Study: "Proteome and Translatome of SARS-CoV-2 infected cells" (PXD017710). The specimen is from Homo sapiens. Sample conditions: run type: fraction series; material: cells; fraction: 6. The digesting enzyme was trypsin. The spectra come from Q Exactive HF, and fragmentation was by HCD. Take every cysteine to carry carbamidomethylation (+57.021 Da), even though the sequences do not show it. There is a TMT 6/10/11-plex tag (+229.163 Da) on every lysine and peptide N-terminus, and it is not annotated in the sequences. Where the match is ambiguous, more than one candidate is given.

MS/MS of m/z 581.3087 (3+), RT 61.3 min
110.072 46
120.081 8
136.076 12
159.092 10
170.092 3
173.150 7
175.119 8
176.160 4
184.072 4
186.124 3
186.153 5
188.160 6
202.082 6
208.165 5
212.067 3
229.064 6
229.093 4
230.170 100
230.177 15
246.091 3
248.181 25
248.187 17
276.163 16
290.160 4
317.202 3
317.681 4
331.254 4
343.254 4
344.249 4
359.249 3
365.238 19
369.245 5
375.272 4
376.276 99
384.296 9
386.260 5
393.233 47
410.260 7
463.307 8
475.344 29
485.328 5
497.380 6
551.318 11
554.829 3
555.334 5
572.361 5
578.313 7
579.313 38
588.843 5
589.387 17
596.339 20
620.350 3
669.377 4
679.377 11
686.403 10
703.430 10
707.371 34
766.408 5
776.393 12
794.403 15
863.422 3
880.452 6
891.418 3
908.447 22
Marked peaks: {"376.276": "y1 +K", "475.344": "y2 +V", "589.387": "y3 +N", "703.430": "y4 +N", "393.233": "b1 +Y", "579.313": "b2 +W", "707.371": "b3 +Q", "794.403": "b4 +S", "908.447": "b5 +N", "359.249": "y1-NH3", "572.361": "y3-NH3", "686.403": "y4-NH3", "776.393": "b4-H2O", "891.418": "b5-NH3", "365.238": "a1", "551.318": "a2", "679.377": "a3", "766.408": "a4", "880.452": "a5", "184.072": "internal SN-H2O", "202.082": "internal SN", "229.093": "internal NN", "246.091": "internal NM", "136.076": "immonium Y", "159.092": "immonium W", "230.170": "whole tag"}
Call: YWQSNMNNVK
Certainty: confident
Mods: only the fixed ones
Chemical formula: C72[13C]8H122N18[15N]2O21S
Theoretical neutral mass: 1740.9023 Da
Precursor mass error: +1.1 ppm
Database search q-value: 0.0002
Protein: pre-mRNA 3' end processing protein WDR33 (WDR33, Q9C0J8)
Residues: 187-196
Precursor neutral mass: 1740.904 Da
Stretches of unproven order: none